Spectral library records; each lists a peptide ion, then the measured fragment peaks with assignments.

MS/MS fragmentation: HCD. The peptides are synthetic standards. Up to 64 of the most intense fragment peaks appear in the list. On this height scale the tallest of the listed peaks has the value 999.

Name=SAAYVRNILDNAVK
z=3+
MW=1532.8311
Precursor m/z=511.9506
       m/z      Abund assignment
   115.087         22
   120.081         65
   129.102        113     y1-H2O
   130.086         96     y1-NH3
   131.082        794         a2
   136.076         79 Y immonium
   147.113        203         y1
   159.076        496         b2
   169.133         17
   185.092         38
   207.113         59 AY-CO internal
   212.103         18     b3-H2O
   217.136         22
   230.077         26 DN internal
   230.113        100         b3
   235.108         42 AY internal
   246.181        120         y2
   285.154         18 NAV internal
   301.114         44 DNA internal
   317.218         38         y3
   343.162         20 LDN internal
   345.208         17
   424.246         19
   431.261        132         y4
   473.261         21
   490.279         22 AYVR internal
   494.764         29
   521.804         40       y9++
   530.281         84
   546.288         87         y5
   548.282         23
   551.803         17
   562.317         27
   565.801         93
   571.338        193      y10++
   604.319         33
   644.360         35  y11-NH3++
   644.854         19
   646.353         20
   652.869        419      y11++
   659.373         99         y6
   679.387         18  y12-H2O++
   679.876         60  y12-NH3++
   688.388        999      y12++
   711.415         29
   717.405         57
   723.906        121      y13++
   748.397         19
   762.391         52         b7
   825.452         19
   830.487         53
   874.481         43
   886.499         20         y8
   896.497         35
   945.515        143
   988.523         20
  1016.556         18
  1031.548         22
  1059.557        102
  1102.600         51
  1130.598        162
  1158.623         29
  1201.655         62
  1229.660         76
Estimated confidence: near certain, 99%

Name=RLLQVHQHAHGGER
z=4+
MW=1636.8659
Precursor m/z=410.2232
       m/z      Abund assignment
   101.070        105 Q immonium
   102.054        245 E immonium
   110.071        999 H immonium
   129.065        109
   129.102        807
   130.049         75
   133.042        112
   141.065        140
   141.102         88
   159.076         72
   169.060        233
   169.097         75
   175.119        399         y1
   187.070         75
   199.071         74
   200.139         97
   262.083        120
   270.194         79         b2
   272.069         78
   278.134        191       y5++
   290.080        123
   297.119        106
   297.190         75   b5-NH3++
   313.192        778
   329.194        770
   335.149        102
   343.494         74      y9+++
   361.181        106         y3
   368.708        502
   374.234        111       b6++
   378.214         72
   382.184         96       y7++
   383.275        170         b3
   400.304         99
   417.200         72
   418.206        517         y4
   437.698        156   y8-NH3++
   438.265         76       b7++
   449.223         77
   457.287        113
   457.729        212
   483.345         75
   492.795        223
   497.232         72
   506.792        113       b8++
   508.228         74
   511.336        179         b4
   513.246        142
   513.745        149
   515.244        107
   528.321        188
   550.769         95
   551.260         71
   555.261        168         y5
   565.784         92
   582.405        128         a5
   610.402        138         b5
   625.380        387
   626.294        118         y6
   665.315         77
   747.461        123         b6
   763.360        118         y7
   875.509        129         b7
   891.421         75         y8
Estimated confidence: near certain, 99%

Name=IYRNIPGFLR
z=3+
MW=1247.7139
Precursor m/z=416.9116
       m/z      Abund assignment
   112.087         75 R-NH3 immonium
   115.087         58
   116.071         39
   120.081        247 F immonium
   127.087         34 PG-CO internal
   129.102        162
   130.086         55
   136.076        221 Y immonium
   147.113         63
   154.159        122
   155.082        197 PG internal
   156.113         37
   157.108         49     y1-H2O
   158.093        123     y1-NH3
   175.119        598         y1
   177.102         53 GF-CO internal
   183.081         41
   199.180         32
   205.097         83 GF internal
   207.113         42
   228.171         33
   233.165         82 FL-CO internal
   243.117         48
   249.160        124         a2
   254.126         39
   260.156         34
   261.158         48 FL internal
   271.177        119     y2-NH3
   274.154         50       b4++
   277.155         54         b2
   288.206         92         y2
   295.177        150       y5++
   302.150        283 PGF internal
   303.146        196
   308.184         60
   316.697        396
   318.182         42 GFL internal
   320.171         74 YR internal
   356.241        143
   387.238         76
   400.230         80   y7-NH3++
   405.260         39         a3
   406.218         58
   415.236         61 IPGF internal
   433.256        382         b3
   434.205        140
   435.271        140         y3
   451.240        145
   475.267         48     y4-NH3
   486.790         46       y8++
   492.293        848         y4
   502.276        131
   519.304        928         a4
   529.302         35
   530.270         48     b4-NH3
   547.299        813         b4
   568.323        182       y9++
   572.321         79     y5-NH3
   589.346        999         y5
   632.388        394         a5
   660.383         92         b5
   701.372         40
   816.474         43         y7
   820.443         34
Estimated confidence: near certain, 99%

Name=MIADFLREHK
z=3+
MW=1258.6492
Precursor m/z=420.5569
       m/z      Abund assignment
   110.071        107 H immonium
   120.081        165 F immonium
   129.102        261     y1-H2O
   130.086        139     y1-NH3
   141.066         44
   143.118         28
   147.113        177         y1
   157.134         97 IA-CO internal
   159.076         45 AD-CO internal
   172.115        508
   185.129         61 IA internal
   187.071         50 AD internal
   217.137        999         a2
   235.108         34
   245.132         70         b2
   266.161         60     y2-H2O
   284.172        107         y2
   300.156         40 IAD internal
   328.188         36
   334.140         50 ADF internal
   385.701         28
   395.206         31     y3-H2O
   406.232        157   y6-H2O++
   415.238        248       y6++
   435.217         31
   444.223         56
   463.746         68   y7-H2O++
   472.751        106       y7++
   477.760         39
   499.264        254   y8-H2O++
   508.269        509       y8++
   546.303         28 FLRE internal
   551.305         28     y4-H2O
   552.290         31     y4-NH3
   555.807         59   y9-H2O++
   564.811        162       y9++
   569.315         91         y4
   569.806         27
   603.325         50
   655.369         40
   664.388         40     y5-H2O
   665.374         26     y5-NH3
   682.398        105         y5
   683.366         82
   684.358         27
   701.373         83
   704.372         58
   732.367         98
   798.388         36
   811.458         32     y6-H2O
   812.450         26
   816.399         53
   817.423         29
   829.468        120         y6
   841.433         75
   845.454         41
   869.427        162
   887.438        164
   926.486         30     y7-H2O
   927.482         34 y7-H2O isotope
   944.496        150         y7
   982.509         48
  1000.521         48
  1015.532        105         y8
Estimated confidence: near certain, 99%